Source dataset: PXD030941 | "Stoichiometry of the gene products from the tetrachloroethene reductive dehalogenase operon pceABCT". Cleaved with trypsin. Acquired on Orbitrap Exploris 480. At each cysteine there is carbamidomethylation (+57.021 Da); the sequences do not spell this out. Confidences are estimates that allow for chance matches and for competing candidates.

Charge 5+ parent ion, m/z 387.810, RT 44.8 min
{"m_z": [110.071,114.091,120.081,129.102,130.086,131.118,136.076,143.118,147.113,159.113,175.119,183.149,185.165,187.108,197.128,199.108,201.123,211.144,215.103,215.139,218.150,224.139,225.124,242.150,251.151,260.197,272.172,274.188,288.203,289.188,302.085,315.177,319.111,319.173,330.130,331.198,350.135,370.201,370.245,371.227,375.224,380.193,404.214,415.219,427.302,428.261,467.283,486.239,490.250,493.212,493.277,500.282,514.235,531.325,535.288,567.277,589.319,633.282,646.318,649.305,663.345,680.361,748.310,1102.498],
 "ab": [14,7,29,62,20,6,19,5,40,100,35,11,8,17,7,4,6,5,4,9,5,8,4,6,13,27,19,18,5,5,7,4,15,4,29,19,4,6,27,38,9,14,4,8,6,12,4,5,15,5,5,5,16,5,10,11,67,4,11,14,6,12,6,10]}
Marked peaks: y1 +R at 175.119 | y2 +V at 274.188 | y5 +EDD at 633.282 | y6 +D at 748.310 | y9 +PEK at 1102.498 | b2 +LH at 251.151 | b3 +E at 380.193 | b4 +L at 493.277 | imm. H at 110.071
Putative peptide: LHELLVKPEKDEDDVR - 0.90
Mods: none; Theoretical neutral mass: 1934.0109 Da; Intensity explained: 13%; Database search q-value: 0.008; Order not shown by the fragments: L1-H2, L5-K7, P8-K10, E12-D14